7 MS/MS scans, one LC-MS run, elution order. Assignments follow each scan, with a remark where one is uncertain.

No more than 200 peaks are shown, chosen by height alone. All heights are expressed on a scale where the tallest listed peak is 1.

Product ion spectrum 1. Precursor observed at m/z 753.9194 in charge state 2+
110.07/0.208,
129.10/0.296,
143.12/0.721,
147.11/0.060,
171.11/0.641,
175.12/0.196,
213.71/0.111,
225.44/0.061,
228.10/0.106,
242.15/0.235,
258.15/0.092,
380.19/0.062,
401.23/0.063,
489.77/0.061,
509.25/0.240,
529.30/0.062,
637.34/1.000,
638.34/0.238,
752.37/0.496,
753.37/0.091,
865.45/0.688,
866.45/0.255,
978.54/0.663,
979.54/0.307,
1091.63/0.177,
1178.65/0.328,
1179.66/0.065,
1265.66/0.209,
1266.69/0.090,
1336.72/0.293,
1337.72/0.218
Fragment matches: -
Putative peptide: no reliable match
Neutral mass: 1505.824 Da

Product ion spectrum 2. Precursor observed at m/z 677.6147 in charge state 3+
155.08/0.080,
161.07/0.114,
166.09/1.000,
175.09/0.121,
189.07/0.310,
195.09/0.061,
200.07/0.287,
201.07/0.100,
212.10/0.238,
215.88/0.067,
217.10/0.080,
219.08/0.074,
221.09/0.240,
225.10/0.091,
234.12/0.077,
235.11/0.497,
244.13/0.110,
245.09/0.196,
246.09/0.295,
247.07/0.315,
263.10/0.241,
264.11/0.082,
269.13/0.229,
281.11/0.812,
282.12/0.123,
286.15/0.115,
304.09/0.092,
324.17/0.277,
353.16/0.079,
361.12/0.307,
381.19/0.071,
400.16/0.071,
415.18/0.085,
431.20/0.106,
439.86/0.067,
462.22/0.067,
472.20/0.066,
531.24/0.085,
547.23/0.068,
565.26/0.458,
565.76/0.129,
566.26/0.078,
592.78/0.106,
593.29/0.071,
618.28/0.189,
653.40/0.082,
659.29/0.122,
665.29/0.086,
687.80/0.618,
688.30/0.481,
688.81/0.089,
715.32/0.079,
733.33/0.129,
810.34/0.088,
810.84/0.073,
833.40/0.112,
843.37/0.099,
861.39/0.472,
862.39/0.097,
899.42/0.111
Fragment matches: y1 (166.09) | y2 (281.11) | b2 (244.13) | b7 (733.33) | b9 (861.39) | b9^2+ (431.20) | b13^2+ (565.26) | b15^2+ (659.29) | b16^2+ (687.80) | b19^2+ (810.34) | y2-H2O (263.10) | b7-H2O (715.32) | a9 (833.40) | int(PG) (155.08) | int(GM-CO) (161.07) | int(GM) (189.07) | int(GH) (195.09) | int(PGG) (212.10) | int(MD-CO) (219.08) | int(HS) (225.10) | int(GGM) (246.09) | int(MD) (247.07) | int(GHS-H2O) (264.11) | int(PGGG) (269.13) | int(GHS) (282.12) | int(GMD) (304.09) | int(AGHS) (353.16) | int(GGMD) (361.12) | int(PGGGM) (400.16) | b13^2+ M+1 (565.76) | b13^2+ M+2 (566.26) | b16^2+ M+1 (688.30) | b16^2+ M+2 (688.81) | b19^2+ M+1 (810.84)
Putative peptide: KDAGHSHGAPGGGMGGMGGMDF (prob. 85%)
Explained intensity: 69%
Cleavages seen: 9 of 21
Neutral mass: 2029.822 Da

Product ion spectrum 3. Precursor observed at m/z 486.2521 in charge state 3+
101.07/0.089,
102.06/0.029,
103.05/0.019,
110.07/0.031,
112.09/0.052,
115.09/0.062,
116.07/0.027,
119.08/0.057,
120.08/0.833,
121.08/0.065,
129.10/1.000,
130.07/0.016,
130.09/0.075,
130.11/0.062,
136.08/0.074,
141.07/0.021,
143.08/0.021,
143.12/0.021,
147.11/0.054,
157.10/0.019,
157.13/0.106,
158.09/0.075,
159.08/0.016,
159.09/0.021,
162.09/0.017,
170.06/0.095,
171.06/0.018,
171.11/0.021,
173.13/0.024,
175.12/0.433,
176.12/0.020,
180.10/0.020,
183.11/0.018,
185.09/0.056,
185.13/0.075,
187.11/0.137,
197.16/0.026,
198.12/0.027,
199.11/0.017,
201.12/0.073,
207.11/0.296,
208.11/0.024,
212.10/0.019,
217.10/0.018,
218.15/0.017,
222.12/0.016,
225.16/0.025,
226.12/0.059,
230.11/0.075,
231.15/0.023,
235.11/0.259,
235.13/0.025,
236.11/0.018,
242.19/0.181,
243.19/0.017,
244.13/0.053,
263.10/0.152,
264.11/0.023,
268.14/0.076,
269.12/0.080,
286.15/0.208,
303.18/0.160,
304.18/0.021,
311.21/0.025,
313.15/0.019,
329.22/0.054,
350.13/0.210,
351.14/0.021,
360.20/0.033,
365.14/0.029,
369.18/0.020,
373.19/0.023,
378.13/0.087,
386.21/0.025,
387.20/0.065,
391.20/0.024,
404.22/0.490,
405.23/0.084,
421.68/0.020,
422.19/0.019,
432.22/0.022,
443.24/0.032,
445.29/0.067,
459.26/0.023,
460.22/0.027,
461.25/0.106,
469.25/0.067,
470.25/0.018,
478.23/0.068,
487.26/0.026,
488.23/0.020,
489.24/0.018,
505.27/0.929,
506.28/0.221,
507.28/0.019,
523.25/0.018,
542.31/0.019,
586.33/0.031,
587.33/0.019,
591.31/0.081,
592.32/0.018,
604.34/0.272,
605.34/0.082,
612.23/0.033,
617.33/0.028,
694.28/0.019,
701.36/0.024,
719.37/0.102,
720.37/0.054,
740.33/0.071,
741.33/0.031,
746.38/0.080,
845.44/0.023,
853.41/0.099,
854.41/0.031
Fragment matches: y1 (175.12) | y2 (303.18) | y3 (404.22) | y4 (505.27) | y5 (604.34) | y6 (719.37) | b2 (242.19) | b3 (329.22) | b5 (591.31) | b7 (853.41) | y1-NH3 (158.09) | y2-NH3 (286.15) | y3-H2O (386.21) | y3-NH3 (387.20) | y4-H2O (487.26) | y5-H2O (586.33) | y6-H2O (701.36) | b2-NH3 (225.16) | b3-H2O (311.21) | b4-NH3 (459.26) | int(VT-CO) (173.13) | int(VT-H2O) (183.11) | int(VT) (201.12) | int(SF-CO) (207.11) | int(TQ-H2O) (212.10) | int(SF-H2O) (217.10) | int(TQ) (230.11) | int(SF) (235.11) | int(FD) (263.10) | int(SFD) (350.13) | int(DFD) (378.13) | immonium Q (101.07) | immonium R-NH3 (112.09) | immonium F (120.08) | immonium F M+1 (121.08) | y1 M+1 (176.12) | int(SF-CO) M+1 (208.11) | int(SF) M+1 (236.11) | b2 M+1 (243.19) | int(FD) M+1 (264.11) | y2 M+1 (304.18) | int(SFD) M+1 (351.14) | y3 M+1 (405.23) | y4 M+1 (506.28) | y4 M+2 (507.28) | y5-H2O M+1 (587.33) | b5 M+1 (592.32) | y5 M+1 (605.34) | y6 M+1 (720.37) | b7 M+1 (854.41)
Putative peptide: VK(+14.02)SFDFDVTTQR (prob. 90%)
Explained intensity: 64%
Cleavages seen: 9 of 11
Neutral mass: 1455.734 Da

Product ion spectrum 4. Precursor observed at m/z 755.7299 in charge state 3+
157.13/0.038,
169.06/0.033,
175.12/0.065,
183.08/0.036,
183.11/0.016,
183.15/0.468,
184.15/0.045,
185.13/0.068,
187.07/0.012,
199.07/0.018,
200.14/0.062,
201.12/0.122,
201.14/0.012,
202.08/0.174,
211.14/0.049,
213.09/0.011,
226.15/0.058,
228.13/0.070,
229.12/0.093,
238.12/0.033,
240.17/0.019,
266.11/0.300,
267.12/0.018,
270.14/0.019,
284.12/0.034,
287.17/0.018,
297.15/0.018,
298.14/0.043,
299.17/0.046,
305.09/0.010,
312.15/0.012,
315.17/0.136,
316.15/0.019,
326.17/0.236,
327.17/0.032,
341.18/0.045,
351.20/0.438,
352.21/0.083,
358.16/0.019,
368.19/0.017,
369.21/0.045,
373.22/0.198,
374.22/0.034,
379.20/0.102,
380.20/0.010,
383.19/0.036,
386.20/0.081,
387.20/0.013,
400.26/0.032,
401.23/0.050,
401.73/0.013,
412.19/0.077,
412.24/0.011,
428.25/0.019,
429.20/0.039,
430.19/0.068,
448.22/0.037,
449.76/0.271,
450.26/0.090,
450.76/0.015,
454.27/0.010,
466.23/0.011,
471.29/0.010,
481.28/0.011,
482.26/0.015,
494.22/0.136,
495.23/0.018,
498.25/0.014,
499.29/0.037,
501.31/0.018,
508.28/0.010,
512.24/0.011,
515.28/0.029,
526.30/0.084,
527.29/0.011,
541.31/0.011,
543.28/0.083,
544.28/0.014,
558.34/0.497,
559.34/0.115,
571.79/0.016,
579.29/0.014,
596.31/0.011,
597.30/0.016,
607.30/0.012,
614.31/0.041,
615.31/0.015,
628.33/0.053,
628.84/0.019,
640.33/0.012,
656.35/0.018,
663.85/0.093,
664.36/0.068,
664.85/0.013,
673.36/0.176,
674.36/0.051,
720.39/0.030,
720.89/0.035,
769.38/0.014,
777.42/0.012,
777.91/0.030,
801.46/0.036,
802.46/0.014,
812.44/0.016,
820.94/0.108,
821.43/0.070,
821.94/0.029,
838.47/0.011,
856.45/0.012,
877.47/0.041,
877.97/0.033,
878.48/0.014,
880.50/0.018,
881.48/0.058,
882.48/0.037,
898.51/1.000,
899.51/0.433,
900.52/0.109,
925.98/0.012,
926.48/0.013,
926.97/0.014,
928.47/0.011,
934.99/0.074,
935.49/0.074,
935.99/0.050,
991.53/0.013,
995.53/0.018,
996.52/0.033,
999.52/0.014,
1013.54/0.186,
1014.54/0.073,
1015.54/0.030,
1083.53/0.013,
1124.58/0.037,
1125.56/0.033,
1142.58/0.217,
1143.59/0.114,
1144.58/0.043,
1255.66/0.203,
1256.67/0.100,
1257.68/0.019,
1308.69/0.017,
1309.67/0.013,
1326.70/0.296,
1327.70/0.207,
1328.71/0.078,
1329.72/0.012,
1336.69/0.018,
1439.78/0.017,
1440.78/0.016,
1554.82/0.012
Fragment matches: y3 (373.22) | y4 (501.31) | y5 (558.34) | y6 (673.36) | y7 (801.46) | y7^2+ (401.23) | y8 (898.51) | y8^2+ (449.76) | y9 (1013.54) | y10 (1142.58) | y10^2+ (571.79) | y11 (1255.66) | y11^2+ (628.33) | y12 (1326.70) | y12^2+ (663.85) | y13 (1439.78) | y13^2+ (720.39) | y14^2+ (777.42) | y15^2+ (820.94) | y16^2+ (877.47) | y17^2+ (934.99) | y18^2+ (991.53) | b2 (187.07) | b3 (284.12) | b5 (512.24) | y5-NH3 (541.31) | y8-H2O (880.50) | y8-NH3 (881.48) | y9-H2O (995.53) | y9-NH3 (996.52) | y10-H2O (1124.58) | y10-NH3 (1125.56) | y12-H2O (1308.69) | y12-NH3 (1309.67) | y17-H2O^2+ (925.98) | b2-H2O (169.06) | b3-H2O (266.11) | b4-H2O (379.20) | b5-H2O (494.22) | int(LA-CO) (157.13) | int(LS-H2O) (183.11) | int(PI-CO) (183.15) | int(LA) (185.13) | int(NL-CO) (200.14) | int(LS) (201.12) | int(SN) (202.08) | int(PI) (211.14) | int(DP) (213.09) | int(PK) (226.15) | int(NL) (228.13) | int(ID) (229.12) | int(LSN-H2O) (297.15) | int(DLS-H2O) (298.14) | int(NLA) (299.17) | int(LSN) (315.17) | int(DLS) (316.15) | int(PID) (326.17) | int(DPK) (341.18) | int(IED) (358.16) | int(GPID) (383.19) | int(SNLA) (386.20) | int(LSNL) (428.25) | int(AIED) (429.20) | int(DLSN) (430.19) | int(PIDLSN) (640.33) | int(PI-CO) M+1 (184.15) | int(NL-CO) M+1 (201.14) | b3-H2O M+1 (267.12) | int(PID) M+1 (327.17) | y3 M+1 (374.22) | b4-H2O M+1 (380.20) | int(SNLA) M+1 (387.20) | y7^2+ M+1 (401.73) | y8^2+ M+1 (450.26) | y8^2+ M+2 (450.76) | b5-H2O M+1 (495.23) | y5 M+1 (559.34) | y11^2+ M+1 (628.84) | y12^2+ M+1 (664.36) | y12^2+ M+2 (664.85) | y6 M+1 (674.36) | y13^2+ M+1 (720.89) | y7 M+1 (802.46) | y15^2+ M+1 (821.43) | y15^2+ M+2 (821.94) | y16^2+ M+1 (877.97) | y16^2+ M+2 (878.48) | y8-NH3 M+1 (882.48) | y8 M+1 (899.51) | y8 M+2 (900.52) | y17-H2O^2+ M+1 (926.48) | y17^2+ M+1 (935.49) | y17^2+ M+2 (935.99) | y9 M+1 (1014.54) | y9 M+2 (1015.54) | y10 M+1 (1143.59) | y11 M+1 (1256.67) | y11 M+2 (1257.68) | y12 M+1 (1327.70) | y12 M+2 (1328.71) | y12 M+3 (1329.72) | y13 M+1 (1440.78)
Putative peptide: EGPIDLSNLAIEDPKDGKPSR(+14.02) (prob. 35%) / EGPIDLSNLAIEDPKDGK(+14.02)PSR (prob. 30%)
Neutral mass: 2264.168 Da

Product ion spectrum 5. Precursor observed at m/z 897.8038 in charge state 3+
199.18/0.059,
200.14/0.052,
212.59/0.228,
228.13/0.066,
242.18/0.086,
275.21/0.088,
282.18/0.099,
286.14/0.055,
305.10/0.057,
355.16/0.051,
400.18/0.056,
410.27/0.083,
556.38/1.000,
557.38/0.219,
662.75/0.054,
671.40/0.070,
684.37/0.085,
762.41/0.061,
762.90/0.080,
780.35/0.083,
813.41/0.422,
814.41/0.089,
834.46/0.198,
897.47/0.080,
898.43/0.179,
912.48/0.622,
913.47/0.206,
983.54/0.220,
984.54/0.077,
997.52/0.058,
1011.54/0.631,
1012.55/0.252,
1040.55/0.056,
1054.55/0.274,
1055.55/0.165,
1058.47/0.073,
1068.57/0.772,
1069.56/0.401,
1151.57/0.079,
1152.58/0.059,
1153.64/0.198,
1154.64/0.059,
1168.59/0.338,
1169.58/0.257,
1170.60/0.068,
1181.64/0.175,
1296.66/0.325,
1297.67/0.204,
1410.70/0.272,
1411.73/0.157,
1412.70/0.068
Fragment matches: -
Putative peptide: no reliable match
Neutral mass: 2690.390 Da

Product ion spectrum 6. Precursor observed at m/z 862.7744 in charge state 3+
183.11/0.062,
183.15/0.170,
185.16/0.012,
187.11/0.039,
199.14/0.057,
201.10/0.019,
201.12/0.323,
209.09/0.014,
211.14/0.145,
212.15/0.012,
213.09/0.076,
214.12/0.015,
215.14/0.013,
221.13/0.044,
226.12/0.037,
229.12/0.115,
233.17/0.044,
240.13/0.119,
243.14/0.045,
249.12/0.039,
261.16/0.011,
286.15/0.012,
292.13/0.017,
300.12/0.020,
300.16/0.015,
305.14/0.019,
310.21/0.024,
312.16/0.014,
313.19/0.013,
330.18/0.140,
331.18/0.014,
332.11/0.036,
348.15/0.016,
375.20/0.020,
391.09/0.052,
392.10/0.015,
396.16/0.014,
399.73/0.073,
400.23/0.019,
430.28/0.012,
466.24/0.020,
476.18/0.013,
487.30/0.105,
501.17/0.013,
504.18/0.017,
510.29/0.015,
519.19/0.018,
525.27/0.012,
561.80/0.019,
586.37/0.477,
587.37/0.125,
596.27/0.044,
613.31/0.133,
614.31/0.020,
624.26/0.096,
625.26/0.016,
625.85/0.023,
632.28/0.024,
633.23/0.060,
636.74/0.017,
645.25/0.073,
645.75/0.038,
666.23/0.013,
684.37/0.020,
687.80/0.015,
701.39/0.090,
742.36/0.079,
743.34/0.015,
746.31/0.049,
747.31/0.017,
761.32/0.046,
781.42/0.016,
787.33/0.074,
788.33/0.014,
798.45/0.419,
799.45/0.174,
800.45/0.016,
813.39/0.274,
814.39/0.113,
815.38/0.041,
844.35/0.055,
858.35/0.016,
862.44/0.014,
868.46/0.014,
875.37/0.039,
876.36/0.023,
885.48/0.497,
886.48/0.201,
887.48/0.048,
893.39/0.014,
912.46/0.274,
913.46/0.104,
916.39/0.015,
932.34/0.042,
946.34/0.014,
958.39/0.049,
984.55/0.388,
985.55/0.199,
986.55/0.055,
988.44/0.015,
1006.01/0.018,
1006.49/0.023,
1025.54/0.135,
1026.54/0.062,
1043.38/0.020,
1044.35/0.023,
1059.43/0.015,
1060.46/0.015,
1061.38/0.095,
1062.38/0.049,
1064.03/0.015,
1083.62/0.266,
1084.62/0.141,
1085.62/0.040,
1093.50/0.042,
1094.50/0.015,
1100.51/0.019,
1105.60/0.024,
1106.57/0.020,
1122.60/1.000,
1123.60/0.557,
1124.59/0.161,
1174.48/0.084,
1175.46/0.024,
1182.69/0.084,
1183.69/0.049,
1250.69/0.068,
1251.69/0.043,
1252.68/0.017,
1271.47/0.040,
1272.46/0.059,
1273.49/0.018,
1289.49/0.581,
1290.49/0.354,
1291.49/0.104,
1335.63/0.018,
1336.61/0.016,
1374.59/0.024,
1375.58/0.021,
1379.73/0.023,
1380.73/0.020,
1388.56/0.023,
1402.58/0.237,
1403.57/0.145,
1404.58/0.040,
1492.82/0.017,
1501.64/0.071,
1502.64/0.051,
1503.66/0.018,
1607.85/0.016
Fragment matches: y3 (466.24) | y4 (613.31) | y5 (742.36) | y6 (813.39) | y7 (912.46) | y8 (1025.54) | y9 (1122.60) | y9^2+ (561.80) | y10 (1250.69) | y10^2+ (625.85) | y11 (1379.73) | y12 (1492.82) | y13 (1607.85) | y16^2+ (1006.01) | b2 (201.12) | b9 (1093.50) | b11 (1335.63) | y2-NH3 (286.15) | b2-H2O (183.11) | b3-H2O (330.18) | precursor^3+ (862.44) | int(VAE) (300.16) | int(PLV) (310.21) | int(AEF) (348.15) | int(FLN) (375.20) | int(C(+57.02)DD) (391.09) | int(C(+57.02)DDL) (504.18) | int(PLVAE) (510.29) | b3-H2O M+1 (331.18) | int(C(+57.02)DD) M+1 (392.10) | y4 M+1 (614.31) | y6 M+1 (814.39) | y7 M+1 (913.46) | y8 M+1 (1026.54) | b9 M+1 (1094.50) | y9 M+1 (1123.60) | y9 M+2 (1124.59) | y10 M+1 (1251.69) | y10 M+2 (1252.68) | y11 M+1 (1380.73)
Putative peptide: VTFLNKC(+57.02)DDLEKPLVAEFYQR as its M+1 isotope (prob. 99%)
Explained intensity: 34%
Cleavages seen: 13 of 20
Neutral mass: 2585.301 Da (M+1 peak)

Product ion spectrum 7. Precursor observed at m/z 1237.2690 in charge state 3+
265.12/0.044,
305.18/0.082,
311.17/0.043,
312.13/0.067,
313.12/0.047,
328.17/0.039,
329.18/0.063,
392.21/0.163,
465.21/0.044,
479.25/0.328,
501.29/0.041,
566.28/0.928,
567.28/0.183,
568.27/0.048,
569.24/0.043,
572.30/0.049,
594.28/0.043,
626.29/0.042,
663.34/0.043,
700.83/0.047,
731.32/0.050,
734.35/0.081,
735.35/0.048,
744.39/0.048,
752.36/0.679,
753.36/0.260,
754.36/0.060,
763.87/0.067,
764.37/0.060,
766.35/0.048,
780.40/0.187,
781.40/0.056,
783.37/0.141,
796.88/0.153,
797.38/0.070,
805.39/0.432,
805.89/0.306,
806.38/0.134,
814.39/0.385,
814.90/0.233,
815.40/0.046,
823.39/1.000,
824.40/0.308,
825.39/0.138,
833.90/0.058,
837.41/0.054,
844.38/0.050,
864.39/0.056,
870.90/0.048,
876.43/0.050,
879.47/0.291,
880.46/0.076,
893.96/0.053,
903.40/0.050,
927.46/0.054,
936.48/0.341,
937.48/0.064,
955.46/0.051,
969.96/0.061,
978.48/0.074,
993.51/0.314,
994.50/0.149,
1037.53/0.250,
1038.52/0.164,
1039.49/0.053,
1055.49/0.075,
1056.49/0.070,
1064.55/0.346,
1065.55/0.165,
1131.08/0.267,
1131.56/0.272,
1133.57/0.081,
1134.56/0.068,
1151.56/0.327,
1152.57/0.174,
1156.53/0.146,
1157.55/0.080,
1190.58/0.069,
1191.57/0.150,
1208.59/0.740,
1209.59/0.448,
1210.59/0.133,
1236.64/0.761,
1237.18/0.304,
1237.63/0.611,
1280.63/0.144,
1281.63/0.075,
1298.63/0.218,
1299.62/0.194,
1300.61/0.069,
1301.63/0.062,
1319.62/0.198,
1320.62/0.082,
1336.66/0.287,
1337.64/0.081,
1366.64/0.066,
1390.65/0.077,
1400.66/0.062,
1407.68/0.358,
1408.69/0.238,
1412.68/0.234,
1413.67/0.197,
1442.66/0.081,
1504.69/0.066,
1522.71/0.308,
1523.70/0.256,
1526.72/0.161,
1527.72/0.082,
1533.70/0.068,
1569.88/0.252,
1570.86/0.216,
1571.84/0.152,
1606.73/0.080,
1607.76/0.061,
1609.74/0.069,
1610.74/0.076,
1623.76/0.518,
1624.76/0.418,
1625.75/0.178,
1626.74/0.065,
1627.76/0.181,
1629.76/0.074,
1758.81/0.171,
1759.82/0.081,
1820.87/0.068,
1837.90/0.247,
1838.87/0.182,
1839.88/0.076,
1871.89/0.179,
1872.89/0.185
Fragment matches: y3 (305.18) | y4 (392.21) | y5 (479.25) | y6 (566.28) | y7 (752.36) | y8 (823.39) | y9 (936.48) | y10 (1037.53) | y12 (1208.59) | y13 (1336.66) | y14 (1407.68) | y15 (1522.71) | y16 (1623.76) | y18 (1837.90) | y29^2+ (1533.70) | b3 (329.18) | b6 (572.30) | b8 (780.40) | b9 (879.47) | b10 (993.51) | b11 (1064.55) | b12 (1151.56) | b13 (1298.63) | b14 (1412.68) | b15 (1526.72) | b15^2+ (763.87) | b16 (1627.76) | b16^2+ (814.39) | b17 (1758.81) | b18 (1871.89) | y7-H2O (734.35) | y8-H2O (805.39) | y12-H2O (1190.58) | y12-NH3 (1191.57) | y13-NH3 (1319.62) | y14-NH3 (1390.65) | y15-H2O (1504.69) | y16-NH3 (1606.73) | y18-NH3 (1820.87) | b3-H2O (311.17) | b12-H2O (1133.57) | b12-NH3 (1134.56) | b13-H2O (1280.63) | b16-H2O (1609.74) | b16-NH3 (1610.74) | b17-H2O^2+ (870.90) | b18-H2O^2+ (927.46) | b19-NH3^2+ (978.48) | y6 M+1 (567.28) | y7-H2O M+1 (735.35) | y7 M+1 (753.36) | y7 M+2 (754.36) | b15^2+ M+1 (764.37) | b8 M+1 (781.40) | y8 M+1 (824.40) | y9 M+1 (937.48) | b11 M+1 (1065.55) | b12 M+1 (1152.57) | y12 M+1 (1209.59) | y12 M+2 (1210.59) | b13-H2O M+1 (1281.63) | y13-NH3 M+1 (1320.62) | y14 M+1 (1408.69) | b14 M+1 (1413.67) | y15 M+1 (1523.70) | b15 M+1 (1527.72) | y16 M+1 (1624.76) | b17 M+1 (1759.82) | b18 M+1 (1872.89)
Putative peptide: NITSGVAHVNASFNNTMITITDAQGNTIAWSSSGTK as its M+1 isotope (prob. 99%)
Explained intensity: 67%
Cleavages seen: 27 of 35
Neutral mass: 3708.785 Da (M+1 peak)

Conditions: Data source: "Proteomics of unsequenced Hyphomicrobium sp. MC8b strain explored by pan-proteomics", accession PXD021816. Organism(s): Hyphomicrobium sp. MC8b. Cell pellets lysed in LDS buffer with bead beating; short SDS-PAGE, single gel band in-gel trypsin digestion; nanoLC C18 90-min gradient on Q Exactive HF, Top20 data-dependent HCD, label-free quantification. Experimental condition: strain: MC8b; material: cells; medium: mineral minimal medium; time: exponential phase; genome: PRJEB40967. Enzymatic digestion was performed using trypsin. Run on Q Exactive HF.